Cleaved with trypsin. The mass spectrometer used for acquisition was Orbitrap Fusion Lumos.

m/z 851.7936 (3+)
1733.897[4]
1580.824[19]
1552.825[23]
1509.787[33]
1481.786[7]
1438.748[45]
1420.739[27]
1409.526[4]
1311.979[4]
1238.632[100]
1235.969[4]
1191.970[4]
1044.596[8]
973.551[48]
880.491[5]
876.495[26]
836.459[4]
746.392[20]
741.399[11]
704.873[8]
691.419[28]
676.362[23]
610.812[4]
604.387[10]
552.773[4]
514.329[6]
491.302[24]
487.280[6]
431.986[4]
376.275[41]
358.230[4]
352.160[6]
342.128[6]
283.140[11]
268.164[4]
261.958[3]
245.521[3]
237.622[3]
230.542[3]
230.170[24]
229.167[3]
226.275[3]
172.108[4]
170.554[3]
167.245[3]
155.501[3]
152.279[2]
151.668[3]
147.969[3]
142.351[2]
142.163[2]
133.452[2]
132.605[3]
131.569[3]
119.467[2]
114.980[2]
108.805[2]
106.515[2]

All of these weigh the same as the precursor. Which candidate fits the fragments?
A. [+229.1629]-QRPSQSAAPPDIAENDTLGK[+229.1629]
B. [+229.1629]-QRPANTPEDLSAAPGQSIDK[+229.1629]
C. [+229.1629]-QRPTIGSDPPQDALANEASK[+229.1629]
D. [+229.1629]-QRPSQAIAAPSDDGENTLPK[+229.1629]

The peptide is [+229.1629]-QRPANTPEDLSAAPGQSIDK[+229.1629] (B). Number of matched b and y ions: 4 for A, 15 for B, 3 for C and 3 for D.

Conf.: near certain
Peak assignments:
230.17,whole tag
283.14,PAN internal
342.13,PED internal
358.23,b1
376.28,y1
487.28,y7 2+
491.30,y2
514.33,b2
604.39,y3
610.81,b9-H2O 2+
676.36,b10 2+
691.42,y4
746.39,b12-H2O 2+
876.50,y6
880.49,b6-NH3
973.55,y7
1044.60,y8
1238.63,b9
1420.74,b11-H2O
1438.75,b11
1481.79,a12
1509.79,b12
1552.83,a13
1580.82,b13